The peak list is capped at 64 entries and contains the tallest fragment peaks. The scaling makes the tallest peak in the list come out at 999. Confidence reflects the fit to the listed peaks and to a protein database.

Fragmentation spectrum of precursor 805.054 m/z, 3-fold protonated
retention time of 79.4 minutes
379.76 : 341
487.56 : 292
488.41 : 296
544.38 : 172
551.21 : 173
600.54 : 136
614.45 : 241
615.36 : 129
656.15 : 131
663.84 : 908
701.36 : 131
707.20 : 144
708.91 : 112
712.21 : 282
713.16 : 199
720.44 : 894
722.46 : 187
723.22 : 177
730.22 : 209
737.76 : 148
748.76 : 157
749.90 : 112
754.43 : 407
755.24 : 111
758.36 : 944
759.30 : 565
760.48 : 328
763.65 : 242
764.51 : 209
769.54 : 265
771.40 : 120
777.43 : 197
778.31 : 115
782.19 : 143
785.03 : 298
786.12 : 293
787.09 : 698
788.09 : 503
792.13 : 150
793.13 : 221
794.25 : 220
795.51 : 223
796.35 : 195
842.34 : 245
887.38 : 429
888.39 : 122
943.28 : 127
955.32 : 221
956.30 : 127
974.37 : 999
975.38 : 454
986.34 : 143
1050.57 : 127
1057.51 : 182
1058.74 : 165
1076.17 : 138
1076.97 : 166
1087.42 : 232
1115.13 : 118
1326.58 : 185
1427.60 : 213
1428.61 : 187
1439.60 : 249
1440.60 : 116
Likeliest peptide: VYSSYLELDLDEVEPC[+57.0215]LSGPK
Est. probability: 0.99
Other possibilities: none found
Monoisotopic mass: 2412.1407 Da
Bonds covered: 6 of 20
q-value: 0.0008
Measured neutral mass: 2412.140 Da
Residues whose order the peaks leave open: V1-Y2, S3-E7, D9-E12, P15-K21
Labelled peaks:
379.76 : 341 y7(2+)
487.56 : 292 ?
488.41 : 296 ?
544.38 : 172 ?
551.21 : 173 ?
600.54 : 136 ?
614.45 : 241 ?
615.36 : 129 ?
656.15 : 131 ?
663.84 : 908 ?
701.36 : 131 ?
707.20 : 144 ?
708.91 : 112 ?
712.21 : 282 ?
713.16 : 199 ?
720.44 : 894 ?
722.46 : 187 ?
723.22 : 177 ?
730.22 : 209 y13(2+)
737.76 : 148 ?
748.76 : 157 ?
749.90 : 112 ?
754.43 : 407 ?
755.24 : 111 ?
758.36 : 944 y7
759.30 : 565 y7 M+1
760.48 : 328 ?
763.65 : 242 ?
764.51 : 209 ?
769.54 : 265 ?
771.40 : 120 ?
777.43 : 197 ?
778.31 : 115 ?
782.19 : 143 ?
785.03 : 298 ?
786.12 : 293 ?
787.09 : 698 ?
788.09 : 503 ?
792.13 : 150 ?
793.13 : 221 ?
794.25 : 220 ?
795.51 : 223 ?
796.35 : 195 ?
842.34 : 245 b7
887.38 : 429 y8
888.39 : 122 y8 M+1
943.28 : 127 ?
955.32 : 221 b8
956.30 : 127 b8 M+1
974.37 : 999 ?
975.38 : 454 ?
986.34 : 143 y9
1050.57 : 127 ?
1057.51 : 182 ?
1058.74 : 165 ?
1076.17 : 138 y19(2+)
1076.97 : 166 ?
1087.42 : 232 ?
1115.13 : 118 ?
1326.58 : 185 ?
1427.60 : 213 b12
1428.61 : 187 b12 M+1
1439.60 : 249 ?
1440.60 : 116 ?

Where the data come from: Digest: trypsin. How were the ions fragmented? By CID. Fragment m/z values are accurate only to about 0.5.